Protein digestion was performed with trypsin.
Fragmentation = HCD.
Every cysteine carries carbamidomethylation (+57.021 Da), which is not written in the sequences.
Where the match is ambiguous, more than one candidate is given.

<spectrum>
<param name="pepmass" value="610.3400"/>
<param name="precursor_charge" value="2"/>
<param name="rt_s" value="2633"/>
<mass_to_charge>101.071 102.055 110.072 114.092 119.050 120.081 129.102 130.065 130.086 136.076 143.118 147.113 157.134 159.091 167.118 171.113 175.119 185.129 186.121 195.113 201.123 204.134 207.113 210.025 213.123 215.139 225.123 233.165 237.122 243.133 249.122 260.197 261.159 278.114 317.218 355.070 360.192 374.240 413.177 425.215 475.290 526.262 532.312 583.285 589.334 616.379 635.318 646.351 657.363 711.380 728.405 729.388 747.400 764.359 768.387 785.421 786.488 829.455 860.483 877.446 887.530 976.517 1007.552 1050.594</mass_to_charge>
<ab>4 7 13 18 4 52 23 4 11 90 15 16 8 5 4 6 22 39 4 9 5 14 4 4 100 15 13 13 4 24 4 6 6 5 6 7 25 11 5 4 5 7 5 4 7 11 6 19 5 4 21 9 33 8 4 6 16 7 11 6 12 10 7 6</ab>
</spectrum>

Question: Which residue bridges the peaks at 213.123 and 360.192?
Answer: The gap amounts to 147.069; the matching residue is phenylalanine (F) at residue mass 147.068.

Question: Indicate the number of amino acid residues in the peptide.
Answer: Its length is 13 residues.

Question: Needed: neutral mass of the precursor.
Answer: Take the m/z, subtract 1.00728, multiply what remains by 2, and you get 1218.665 Da.

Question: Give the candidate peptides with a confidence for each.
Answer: [Acetyl]-VAFITGGGTGLGK
ID confidence: high, 99%
Next best: none

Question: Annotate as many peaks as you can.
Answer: 147.113 y1; 204.134 y2; 317.218 y3; 374.240 y4; 475.290 y5; 532.312 y6; 589.334 y7; 646.351 y8; 747.400 y9; 860.483 y10; 1007.552 y11; 213.123 b2; 360.192 b3; 129.102 y1-H2O; 130.086 y1-NH3; 729.388 y9-H2O; 195.113 b2-H2O; 114.092 a1; 185.129 a2; 143.118 internal GL-CO; 171.113 internal GL; 215.139 internal IT; 233.165 internal FI-CO; 261.159 internal FI; 120.081 Imm-F